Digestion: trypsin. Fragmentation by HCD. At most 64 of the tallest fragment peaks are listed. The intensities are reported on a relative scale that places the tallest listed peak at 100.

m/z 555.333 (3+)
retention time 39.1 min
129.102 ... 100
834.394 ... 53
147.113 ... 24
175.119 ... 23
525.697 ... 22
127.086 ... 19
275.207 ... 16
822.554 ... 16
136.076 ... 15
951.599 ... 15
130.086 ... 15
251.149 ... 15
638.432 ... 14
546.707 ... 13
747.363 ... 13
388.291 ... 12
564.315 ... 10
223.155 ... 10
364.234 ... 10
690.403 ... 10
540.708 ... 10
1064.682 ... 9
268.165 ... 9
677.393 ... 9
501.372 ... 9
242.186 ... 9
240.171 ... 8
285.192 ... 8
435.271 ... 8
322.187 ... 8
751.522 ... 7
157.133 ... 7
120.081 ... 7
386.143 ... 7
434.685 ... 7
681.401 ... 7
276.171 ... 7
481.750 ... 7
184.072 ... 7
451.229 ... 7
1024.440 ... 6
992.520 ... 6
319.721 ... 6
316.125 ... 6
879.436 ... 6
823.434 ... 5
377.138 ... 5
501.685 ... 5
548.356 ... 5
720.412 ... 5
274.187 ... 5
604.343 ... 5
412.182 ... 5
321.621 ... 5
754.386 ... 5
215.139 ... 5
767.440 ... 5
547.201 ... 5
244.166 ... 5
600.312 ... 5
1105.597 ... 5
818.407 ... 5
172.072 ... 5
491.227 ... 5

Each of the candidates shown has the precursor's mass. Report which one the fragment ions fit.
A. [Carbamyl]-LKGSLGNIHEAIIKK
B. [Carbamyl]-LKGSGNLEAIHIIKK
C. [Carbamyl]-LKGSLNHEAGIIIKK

Option B. Counting the matched b and y ions gives 7 for A, 13 for B and 6 for C.

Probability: 0.99
Peaks accounted for:
| m/z | ion |
|---|---|
| 129.10 | a1 |
| 130.09 | y1-NH3 |
| 147.11 | y1 |
| 268.17 | b2-NH3 |
| 275.21 | y2 |
| 285.19 | b2 |
| 316.13 | GSGN internal |
| 319.72 | y5^2 |
| 322.19 | AIH internal |
| 364.23 | IHI internal |
| 388.29 | y3 |
| 435.27 | AIHI internal |
| 451.23 | EAIH internal |
| 501.37 | y4 |
| 600.31 | b6 |
| 638.43 | y5 |
| 681.40 | y13-H2O^2 |
| 690.40 | y13^2 |
| 751.52 | y6 |
| 822.55 | y7 |
| 951.60 | y8 |
| 1064.68 | y9 |